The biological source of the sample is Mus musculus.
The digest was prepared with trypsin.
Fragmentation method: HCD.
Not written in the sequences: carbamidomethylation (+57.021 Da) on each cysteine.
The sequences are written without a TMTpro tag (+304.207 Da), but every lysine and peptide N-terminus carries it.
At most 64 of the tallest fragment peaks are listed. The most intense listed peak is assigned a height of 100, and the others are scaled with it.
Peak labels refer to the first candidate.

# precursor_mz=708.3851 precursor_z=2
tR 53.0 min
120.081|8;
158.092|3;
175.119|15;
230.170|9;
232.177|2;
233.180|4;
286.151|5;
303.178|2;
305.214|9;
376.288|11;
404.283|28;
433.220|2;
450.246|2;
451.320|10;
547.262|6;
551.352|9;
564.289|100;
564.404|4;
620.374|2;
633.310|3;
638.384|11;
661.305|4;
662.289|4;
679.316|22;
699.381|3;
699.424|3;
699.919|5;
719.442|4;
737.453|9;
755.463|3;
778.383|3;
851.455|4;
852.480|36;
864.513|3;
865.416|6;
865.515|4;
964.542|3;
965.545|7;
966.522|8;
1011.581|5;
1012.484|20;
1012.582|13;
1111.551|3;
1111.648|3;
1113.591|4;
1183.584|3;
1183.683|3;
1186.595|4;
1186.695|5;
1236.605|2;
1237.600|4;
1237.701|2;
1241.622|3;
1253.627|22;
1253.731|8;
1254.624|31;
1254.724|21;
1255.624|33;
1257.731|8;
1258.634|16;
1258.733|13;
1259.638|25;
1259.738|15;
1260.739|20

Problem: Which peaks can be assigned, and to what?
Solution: 175.12: y1 +R | 303.18: y2 +Q | 450.25: y3 +F | 564.29: y4 +N | 679.32: y5 +N(deam) | 778.38: y6 +V | 865.42: y7 +S | 1012.48: y8 +F | 404.28: b1 +V | 551.35: b2 +F | 638.38: b3 +S | 737.45: b4 +V | 852.48: b5 +N(deam) | 966.52: b6 +N | 1113.59: b7 +F | 158.09: y1-NH3 | 286.15: y2-NH3 | 547.26: y4-NH3 | 662.29: y5-NH3 | 620.37: b3-H2O | 719.44: b4-H2O | 376.29: a1 | 699.38: parent-H2O^2+ | 120.08: Imm-F | 305.21: tag ion

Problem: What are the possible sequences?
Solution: VFSVN(deam)NFQR, confident, 99%

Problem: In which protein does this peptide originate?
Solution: Metabotropic glycine receptor (Gpr158, Q8C419), residues 363 to 371.

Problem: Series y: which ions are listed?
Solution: y1, y2, y3, y4, y5, y6, y7 and y8.

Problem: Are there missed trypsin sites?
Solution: No site was missed.

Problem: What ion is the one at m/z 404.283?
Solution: The ion observed at m/z 404.283 is b1. It represents the first residue (V), charge 1+.